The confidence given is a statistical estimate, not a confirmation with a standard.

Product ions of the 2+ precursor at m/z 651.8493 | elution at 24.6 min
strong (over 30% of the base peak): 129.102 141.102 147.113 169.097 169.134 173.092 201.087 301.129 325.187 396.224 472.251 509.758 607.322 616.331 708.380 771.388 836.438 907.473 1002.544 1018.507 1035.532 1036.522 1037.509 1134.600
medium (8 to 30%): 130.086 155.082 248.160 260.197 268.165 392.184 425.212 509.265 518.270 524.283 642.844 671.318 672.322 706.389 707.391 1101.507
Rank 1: APVQAGAHVSHTK
Confidence: 99%
Alternative assignments: none found
Chemical formula: C56H91N19O17; Mass error: +0.0 ppm; Explained intensity: 68%; Bonds covered: 10 of 12; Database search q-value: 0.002; Precursor neutral mass: 1301.684 Da; Termini: one end was not made by the enzyme; Stretches of unproven order: H8-V9, S10-H11
Fragment ions: y1-H2O (129.10), y1-NH3 (130.09), a2 (141.10), y1 (147.11), b2 (169.10), y2 (248.16), b3 (268.17), internal PVQ (325.19), b4 (396.22), internal VSHT (425.21), y4 (472.25), y10-H2O²⁺ (509.27), y10-NH3²⁺ (509.76), y10²⁺ (518.27), b6 (524.28), y12-H2O²⁺ (607.32), y12²⁺ (616.33), p-H2O²⁺ (642.84), y6 (708.38), y8 (836.44), y9 (907.47), y10-NH3 (1018.51), y10 (1035.53), y11 (1134.60)

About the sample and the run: Conditions of this sample: organism: Metallosphaera javensis and Candidatus Micrarchaeota ARM-1; material: whole cells; treatment: co-culture with symbiont ARM-1. Digestion enzyme: trypsin. The instrument in this experiment was Orbitrap Exploris 480; ions were fragmented by HCD.